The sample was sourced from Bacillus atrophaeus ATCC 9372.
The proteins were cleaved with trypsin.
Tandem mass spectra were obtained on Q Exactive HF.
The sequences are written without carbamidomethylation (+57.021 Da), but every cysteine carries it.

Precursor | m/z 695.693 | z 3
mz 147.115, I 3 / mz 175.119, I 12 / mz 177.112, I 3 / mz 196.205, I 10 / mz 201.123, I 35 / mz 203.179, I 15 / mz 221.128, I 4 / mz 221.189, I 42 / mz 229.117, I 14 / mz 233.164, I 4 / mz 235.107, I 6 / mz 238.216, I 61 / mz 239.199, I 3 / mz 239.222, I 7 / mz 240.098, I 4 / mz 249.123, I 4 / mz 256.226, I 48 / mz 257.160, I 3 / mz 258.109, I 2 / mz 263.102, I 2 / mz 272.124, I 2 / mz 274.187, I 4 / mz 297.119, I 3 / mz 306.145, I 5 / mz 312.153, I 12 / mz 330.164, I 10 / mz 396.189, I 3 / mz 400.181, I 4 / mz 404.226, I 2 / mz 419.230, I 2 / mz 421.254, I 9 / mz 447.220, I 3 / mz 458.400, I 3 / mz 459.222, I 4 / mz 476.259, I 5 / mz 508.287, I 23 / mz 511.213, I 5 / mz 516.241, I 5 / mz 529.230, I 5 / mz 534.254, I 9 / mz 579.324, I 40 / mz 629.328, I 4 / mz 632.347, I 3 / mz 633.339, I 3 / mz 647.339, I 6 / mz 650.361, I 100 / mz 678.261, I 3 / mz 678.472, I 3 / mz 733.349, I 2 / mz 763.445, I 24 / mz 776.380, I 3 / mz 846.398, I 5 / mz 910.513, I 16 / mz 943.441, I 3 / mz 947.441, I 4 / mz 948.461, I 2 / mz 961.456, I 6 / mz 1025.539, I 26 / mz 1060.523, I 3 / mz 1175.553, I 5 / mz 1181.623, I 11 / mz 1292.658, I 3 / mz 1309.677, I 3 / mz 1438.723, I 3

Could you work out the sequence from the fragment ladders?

The 3+ precursor at m/z 695.693 corresponds to a neutral mass of 2084.057 Da.

y series (read from the C-terminus; start 19.018, water plus a proton):
y1 175.119: +156.101 = R
y2 274.187: +99.068 = V
y3 421.254: +147.067 = F
y4 508.287: +87.033 = S
y5 579.324: +71.037 = A
y6 650.361: +71.037 = A
y7 763.445: +113.084 = L/I
y8 910.513: +147.068 = F
y9 1025.539: +115.026 = D
y 1181.623: +156.084 = possibly R, or G + V (order not shown)
y 1309.677: +128.054 = Q
y 1438.723: +129.046 = E
Step from the final y ion to the whole peptide (MH+): 646.34 = an unresolved gap

b ladder (N-terminus first), start = proton (1.007):
b2 229.117: +228.110 = possibly D + L/I, or E + V, or M + P (order not shown)
b3 330.164: +101.047 = T
b5 534.254: +204.090 = possibly F + G (order not shown)
b6 647.339: +113.085 = L/I
b7 776.380: +129.041 = E
b9 961.456: +185.076 = possibly A + N, or G + Q (order not shown)
b10 1060.523: +99.067 = V
b11 1175.553: +115.030 = D

b 961.456 plus y 1181.623 differs from the neutral mass plus two protons by 57.01 = G

So far the sequence reads (228.110 Da)T(204.090 Da)LEQGVDFLAASFVR, with masses in place of the unread parts. Read L as L or I.

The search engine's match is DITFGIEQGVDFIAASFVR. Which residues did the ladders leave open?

228.110: DI, 228.111 by calculation
204.090: FG, 204.090 by calculation
The whole peptide comes to 2084.058 Da, against 2084.057 measured.

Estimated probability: 99%
Peak assignments: 175.119 (y1+), 201.123 (a2+), 221.128 (internal TF-CO), 229.117 (b2+), 235.107 (internal SF), 240.098 (internal EQ-H2O), 249.123 (internal TF), 257.160 (y2-NH3+), 258.109 (internal EQ), 263.102 (internal DF), 272.124 (internal GVD), 274.187 (y2+), 306.145 (internal TFG), 312.153 (b3-H2O+), 330.164 (b3+), 400.181 (internal QGVD), 404.226 (y3-NH3+), 419.230 (internal ITFG), 421.254 (y3+), 447.220 (internal FGIE), 459.222 (b4-H2O+), 508.287 (y4+), 516.241 (b5-H2O+), 534.254 (b5+), 579.324 (y5+), 629.328 (b6-H2O+), 632.347 (y6-H2O+), 633.339 (y6-NH3+), 647.339 (b6+), 650.361 (y6+), 763.445 (y7+), 776.380 (b7+), 910.513 (y8+), 943.441 (b9-H2O+), 961.456 (b9+), 1025.539 (y9+), 1060.523 (b10+), 1175.553 (b11+), 1181.623 (y11+), 1292.658 (y12-NH3+), 1309.677 (y12+), 1438.723 (y13+)